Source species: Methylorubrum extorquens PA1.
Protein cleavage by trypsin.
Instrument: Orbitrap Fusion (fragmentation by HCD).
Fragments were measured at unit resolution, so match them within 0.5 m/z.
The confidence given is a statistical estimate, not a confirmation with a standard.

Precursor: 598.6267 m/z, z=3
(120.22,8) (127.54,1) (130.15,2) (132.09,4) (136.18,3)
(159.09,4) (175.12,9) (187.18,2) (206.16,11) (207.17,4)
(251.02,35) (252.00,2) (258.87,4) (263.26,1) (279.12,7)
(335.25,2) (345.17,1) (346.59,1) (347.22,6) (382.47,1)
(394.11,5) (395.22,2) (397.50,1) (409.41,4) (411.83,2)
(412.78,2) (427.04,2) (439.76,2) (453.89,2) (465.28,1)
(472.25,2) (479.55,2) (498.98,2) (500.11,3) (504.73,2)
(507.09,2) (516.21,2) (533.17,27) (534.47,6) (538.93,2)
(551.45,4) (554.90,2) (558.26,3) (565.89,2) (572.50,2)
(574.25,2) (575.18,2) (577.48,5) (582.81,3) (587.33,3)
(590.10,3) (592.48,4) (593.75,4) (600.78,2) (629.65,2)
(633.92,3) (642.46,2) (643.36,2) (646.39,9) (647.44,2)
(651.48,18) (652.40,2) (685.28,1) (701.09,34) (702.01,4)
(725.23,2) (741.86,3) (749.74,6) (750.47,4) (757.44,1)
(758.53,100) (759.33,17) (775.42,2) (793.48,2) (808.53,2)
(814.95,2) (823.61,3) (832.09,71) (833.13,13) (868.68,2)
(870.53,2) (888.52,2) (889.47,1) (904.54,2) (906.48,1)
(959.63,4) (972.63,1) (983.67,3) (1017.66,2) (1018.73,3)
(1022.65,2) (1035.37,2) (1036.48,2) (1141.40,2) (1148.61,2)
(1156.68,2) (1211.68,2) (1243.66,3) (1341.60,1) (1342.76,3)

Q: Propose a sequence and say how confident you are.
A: MFDVQREELIWGDR, probability 99%

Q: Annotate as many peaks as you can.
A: 758.53 -> y12²⁺ | 832.09 -> y13²⁺ | 251.02 -> a2 | 701.09 -> y11²⁺ | 533.17 -> y4 | 651.48 -> y10²⁺ | 175.12 -> y1 | 646.39 -> y5 | 120.22 -> Imm-F | 279.12 -> b2 | 347.22 -> y3 | 394.11 -> b3 | 159.09 -> Imm-W | 587.33 -> y9²⁺ | 1243.66 -> b10-H2O | 516.21 -> y4-NH3 | 453.89 -> b7²⁺ | 1148.61 -> b9 | 888.52 -> y7 | 395.22 -> b3 iso1 | 647.44 -> y5 iso1 | 889.47 -> y7 iso1

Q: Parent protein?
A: Polyribonucleotide nucleotidyltransferase (pnp, A9W8P8), residues 1 to 14.

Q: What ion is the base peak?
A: That's y12²⁺ at m/z 758.53, in other words the last 12 residues (DVQREELIWGDR), charge 2+.

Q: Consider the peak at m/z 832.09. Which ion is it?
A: Ion: y13²⁺. m/z: 832.09. Corresponds to the last 13 residues (FDVQREELIWGDR), charge 2+.

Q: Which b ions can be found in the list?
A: b2, b3, b7 and b9.